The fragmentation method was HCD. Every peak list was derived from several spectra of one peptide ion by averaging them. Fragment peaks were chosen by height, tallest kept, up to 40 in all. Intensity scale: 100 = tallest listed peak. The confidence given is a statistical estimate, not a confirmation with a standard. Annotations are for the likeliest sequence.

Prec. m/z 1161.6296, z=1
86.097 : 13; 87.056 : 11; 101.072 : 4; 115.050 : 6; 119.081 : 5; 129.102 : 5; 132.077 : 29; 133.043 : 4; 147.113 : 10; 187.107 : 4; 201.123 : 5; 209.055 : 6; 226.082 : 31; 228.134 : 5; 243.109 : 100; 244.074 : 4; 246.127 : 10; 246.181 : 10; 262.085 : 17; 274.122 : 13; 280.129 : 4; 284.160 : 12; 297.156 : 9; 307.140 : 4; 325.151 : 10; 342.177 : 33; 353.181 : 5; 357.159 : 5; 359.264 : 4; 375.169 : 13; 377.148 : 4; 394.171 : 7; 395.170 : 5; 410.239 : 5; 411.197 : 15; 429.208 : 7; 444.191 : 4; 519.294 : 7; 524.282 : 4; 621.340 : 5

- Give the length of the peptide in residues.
  It contains 10 residues.

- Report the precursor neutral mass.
  It is 1160.622 Da, since (m/z − 1.00728) × 1 gives that value.

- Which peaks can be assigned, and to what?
  y1 +K (147.11), y2 +V (246.18), y3 +L (359.26), y4 +C[+57.0215] (519.29), b2 +NQ (243.11), b3 +V (342.18), b4 +S (429.21), y1-H2O (129.10), b5-H2O (524.28), a1 (87.06), VS internal (187.11), SL internal (201.12), QV internal (228.13), TC[+57.0215]-H2O internal (244.07), C[+57.0215]L-CO internal (246.13), TC[+57.0215] internal (262.09), C[+57.0215]L internal (274.12), LTC[+57.0215]-H2O internal (357.16), LTC[+57.0215] internal (375.17), L/I immonium (86.10), Q immonium (101.07), C(cam) immonium (133.04)

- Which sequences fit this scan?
  NQVSLTC[+57.0215]LVK
Estimated confidence: confident, 99%

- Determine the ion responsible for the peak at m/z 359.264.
  m/z 359.264 corresponds to y3, i.e. the last 3 residues (LVK), charge 1+.

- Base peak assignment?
  m/z 243.109 is labelled b2, which refers to the first 2 residues (NQ), charge 1+.

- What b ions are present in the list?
  b2, b3 and b4.